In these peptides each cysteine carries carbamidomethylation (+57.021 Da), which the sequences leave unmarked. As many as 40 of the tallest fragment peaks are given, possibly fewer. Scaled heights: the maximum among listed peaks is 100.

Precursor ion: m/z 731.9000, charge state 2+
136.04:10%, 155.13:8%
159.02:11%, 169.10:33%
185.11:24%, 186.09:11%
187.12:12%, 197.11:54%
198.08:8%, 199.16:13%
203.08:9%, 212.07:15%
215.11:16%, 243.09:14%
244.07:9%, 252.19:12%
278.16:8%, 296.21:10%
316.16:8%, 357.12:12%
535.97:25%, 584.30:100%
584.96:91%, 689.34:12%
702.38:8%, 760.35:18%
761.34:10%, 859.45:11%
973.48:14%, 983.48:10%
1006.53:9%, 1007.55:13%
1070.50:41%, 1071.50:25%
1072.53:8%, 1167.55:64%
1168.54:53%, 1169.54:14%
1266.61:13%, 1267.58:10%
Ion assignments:
- y1 +R[Label:13C(6)15N(4)], 185.11
- y5, 689.34
- y6 +A, 760.35
- y7 +V, 859.45
- y8 +N, 973.48
- y9 +P, 1070.50
- y9^2, 535.97
- y10 +P, 1167.55
- y10^2, 584.30
- y11 +V, 1266.61
- b2 +VP, 197.11
- b3 +V, 296.21
- b3-18, 278.16
- a2, 169.10
- y6+i, 761.34
- y9+i, 1071.50
- y10+i, 1168.54
- y11+i, 1267.58
Suggested sequence: VPVPPNVAFELDR[Label:13C(6)15N(4)] (very high, 99%)
Elemental formula: C61[13C]6H105N13[15N]4O19
Share of listed intensity explained: 62%
Species: Homo sapiens
Observed mass: 1461.785 Da
Residues whose order the peaks leave open: V1-P2, F9-D12

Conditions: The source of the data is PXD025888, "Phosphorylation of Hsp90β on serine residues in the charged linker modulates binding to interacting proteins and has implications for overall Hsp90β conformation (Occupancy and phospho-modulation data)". The sample is from Homo sapiens. The instrument used was Orbitrap Fusion. Expect fragment mass errors of up to 0.5 m/z.